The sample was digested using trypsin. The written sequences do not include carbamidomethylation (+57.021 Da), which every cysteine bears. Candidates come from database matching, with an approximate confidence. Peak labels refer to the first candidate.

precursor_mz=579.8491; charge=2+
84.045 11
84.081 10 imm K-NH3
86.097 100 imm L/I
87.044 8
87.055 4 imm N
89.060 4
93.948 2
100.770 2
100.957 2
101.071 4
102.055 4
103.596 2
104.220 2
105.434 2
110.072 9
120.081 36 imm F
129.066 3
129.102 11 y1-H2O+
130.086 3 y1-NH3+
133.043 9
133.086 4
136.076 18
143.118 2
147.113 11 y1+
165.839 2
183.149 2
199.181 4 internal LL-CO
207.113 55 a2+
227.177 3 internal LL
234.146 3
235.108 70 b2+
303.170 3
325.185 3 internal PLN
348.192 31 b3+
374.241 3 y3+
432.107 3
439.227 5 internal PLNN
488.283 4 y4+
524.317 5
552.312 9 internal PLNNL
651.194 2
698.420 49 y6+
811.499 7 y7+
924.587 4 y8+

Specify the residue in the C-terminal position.
That is lysine (K).

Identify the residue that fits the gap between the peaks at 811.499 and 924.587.
Observed 113.088, residue mass 113.084, matched to leucine or isoleucine (L/I).

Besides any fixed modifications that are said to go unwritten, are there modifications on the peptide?
No modification to report.

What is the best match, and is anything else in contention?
{"SFLLPLNNLK": "99%"}

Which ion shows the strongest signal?
m/z 86.097 is due to imm L/I, that is, the immonium ion of leucine or isoleucine.

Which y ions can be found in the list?
y1, y3, y4, y6, y7 and y8.

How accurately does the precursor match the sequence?
The calculated m/z is 579.8477, so the error is +2.4 ppm.

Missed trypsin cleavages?
It has none.